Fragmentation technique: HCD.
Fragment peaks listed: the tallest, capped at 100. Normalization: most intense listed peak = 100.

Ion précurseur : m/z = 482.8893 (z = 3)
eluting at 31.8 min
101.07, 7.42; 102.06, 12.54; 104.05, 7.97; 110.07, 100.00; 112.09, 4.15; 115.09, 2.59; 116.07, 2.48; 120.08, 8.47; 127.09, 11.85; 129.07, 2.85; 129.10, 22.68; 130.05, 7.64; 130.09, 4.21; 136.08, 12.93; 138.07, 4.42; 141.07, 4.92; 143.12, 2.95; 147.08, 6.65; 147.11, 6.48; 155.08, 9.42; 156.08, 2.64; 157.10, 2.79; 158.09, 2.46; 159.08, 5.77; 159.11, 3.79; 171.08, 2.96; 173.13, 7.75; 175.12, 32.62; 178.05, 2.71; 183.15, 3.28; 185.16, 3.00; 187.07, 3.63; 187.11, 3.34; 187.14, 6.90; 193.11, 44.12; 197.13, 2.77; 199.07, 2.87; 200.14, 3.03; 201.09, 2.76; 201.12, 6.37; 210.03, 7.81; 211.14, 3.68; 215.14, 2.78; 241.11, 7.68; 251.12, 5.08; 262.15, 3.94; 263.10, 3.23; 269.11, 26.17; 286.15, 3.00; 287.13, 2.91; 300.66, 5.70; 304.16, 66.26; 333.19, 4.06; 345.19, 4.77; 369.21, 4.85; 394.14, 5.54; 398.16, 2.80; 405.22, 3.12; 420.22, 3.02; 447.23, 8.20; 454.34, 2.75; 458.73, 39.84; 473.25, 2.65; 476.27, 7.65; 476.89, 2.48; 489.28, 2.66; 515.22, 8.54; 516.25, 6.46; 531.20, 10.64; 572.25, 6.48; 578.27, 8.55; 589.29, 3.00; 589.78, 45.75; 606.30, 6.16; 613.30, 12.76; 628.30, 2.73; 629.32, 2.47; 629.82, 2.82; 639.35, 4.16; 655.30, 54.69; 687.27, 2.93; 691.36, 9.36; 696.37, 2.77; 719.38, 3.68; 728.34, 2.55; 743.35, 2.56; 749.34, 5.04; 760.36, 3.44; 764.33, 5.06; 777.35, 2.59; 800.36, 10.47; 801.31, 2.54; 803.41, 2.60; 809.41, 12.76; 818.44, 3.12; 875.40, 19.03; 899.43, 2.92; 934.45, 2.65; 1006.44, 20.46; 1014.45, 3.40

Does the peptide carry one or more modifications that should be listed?
Modifications to report: none.

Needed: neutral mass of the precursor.
Evaluating 3 × (m/z − 1.00728) gives 1445.646 Da.

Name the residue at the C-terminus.
R (arginine).

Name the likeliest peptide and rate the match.
HMFDVGGQRDER
ID confidence: almost certain, 99%

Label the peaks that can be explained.
101.07 = immonium Q, 102.06 = immonium E, 104.05 = immonium M, 110.07 = immonium H, 112.09 = immonium R-NH3, 120.08 = immonium F, 129.10 = int. VG-CO, 157.10 = int. VG, 158.09 = y1-NH3, 175.12 = y1, 241.11 = a2, 263.10 = int. FD, 269.11 = b2, 286.15 = y2-H2O, 287.13 = y2-NH3, 304.16 = y2, 394.14 = int. MFD, 398.16 = b3-H2O, 458.73 = y8++, 476.89 = parent-H2O+++, 516.25 = y9++, 531.20 = b4, 572.25 = b10++, 589.78 = y10++, 655.30 = y11++, 743.35 = y6-NH3, 760.36 = y6, 800.36 = y7-NH3, 899.43 = y8-NH3, 1014.45 = y9-NH3

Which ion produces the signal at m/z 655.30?
The peak at m/z 655.30 belongs to y11++, i.e. the last 11 residues (MFDVGGQRDER), charge 2+.